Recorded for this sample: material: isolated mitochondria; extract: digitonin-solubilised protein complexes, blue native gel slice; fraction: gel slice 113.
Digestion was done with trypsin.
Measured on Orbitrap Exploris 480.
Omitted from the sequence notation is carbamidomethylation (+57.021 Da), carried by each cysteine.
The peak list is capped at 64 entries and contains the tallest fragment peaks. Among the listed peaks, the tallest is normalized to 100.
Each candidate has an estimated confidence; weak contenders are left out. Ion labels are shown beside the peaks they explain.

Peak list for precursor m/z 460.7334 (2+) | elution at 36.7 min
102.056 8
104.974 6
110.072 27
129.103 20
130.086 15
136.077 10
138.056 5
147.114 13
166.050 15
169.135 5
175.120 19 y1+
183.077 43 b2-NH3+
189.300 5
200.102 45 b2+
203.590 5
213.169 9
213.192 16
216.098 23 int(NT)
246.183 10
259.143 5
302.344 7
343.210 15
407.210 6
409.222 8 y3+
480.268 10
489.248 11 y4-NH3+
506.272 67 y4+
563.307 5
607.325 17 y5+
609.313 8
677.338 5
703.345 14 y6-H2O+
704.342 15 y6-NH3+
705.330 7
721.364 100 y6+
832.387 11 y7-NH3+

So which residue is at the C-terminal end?
Residue: arginine (R).

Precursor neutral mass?
Evaluating 2 × (m/z − 1.00728) gives 919.452 Da.

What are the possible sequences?
AQNTPSFR
Confidence: near certain

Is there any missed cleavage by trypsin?
None present.

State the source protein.
Protein SOV1, mitochondrial (SOV1, Q04748), residues 604 to 611.

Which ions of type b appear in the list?
b2.

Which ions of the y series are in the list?
y1, y3, y4, y5 and y6.